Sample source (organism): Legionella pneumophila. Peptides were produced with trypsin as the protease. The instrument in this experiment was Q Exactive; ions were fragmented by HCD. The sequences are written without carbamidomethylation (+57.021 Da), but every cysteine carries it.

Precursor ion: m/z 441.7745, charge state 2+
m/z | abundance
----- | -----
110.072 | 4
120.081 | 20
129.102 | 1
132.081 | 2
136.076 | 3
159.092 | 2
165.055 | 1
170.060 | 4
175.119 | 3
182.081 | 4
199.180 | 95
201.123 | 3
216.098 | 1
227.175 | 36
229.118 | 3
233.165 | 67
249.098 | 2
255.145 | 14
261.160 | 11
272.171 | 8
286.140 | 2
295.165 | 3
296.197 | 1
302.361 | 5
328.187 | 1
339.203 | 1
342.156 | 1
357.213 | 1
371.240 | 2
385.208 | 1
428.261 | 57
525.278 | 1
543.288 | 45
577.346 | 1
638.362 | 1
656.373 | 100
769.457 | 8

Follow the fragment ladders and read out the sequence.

The uncharged mass of the precursor at m/z 441.7745 (2+) is 881.534 Da.

Starting from water plus a proton (19.018), the y series reads from the C-terminus:
y1 175.119: +156.101 = R
y2 272.171: +97.052 = P
y3 371.240: +99.069 = V
y4 428.261: +57.021 = G
y5 543.288: +115.027 = D
y6 656.373: +113.085 = L/I
y7 769.457: +113.084 = L/I
Taking the last y ion from MH+ leaves 113.08 = L/I

The sequence assigned to this spectrum is LIIDGVPR, and its computed mass is 881.533 Da. Telling L from I takes more than these masses.

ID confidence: 99%
Interpreted peaks: 175.119 [y1], 272.171 [y2], 371.240 [y3], 428.261 [y4], 543.288 [y5], 656.373 [y6], 769.457 [y7], 227.175 [b2], 255.145 [y2-NH3], 525.278 [y5-H2O], 638.362 [y6-H2O], 199.180 [a2], 201.123 [int(ID-CO)], 229.118 [int(ID)], 286.140 [int(IDG)], 385.208 [int(IDGV)]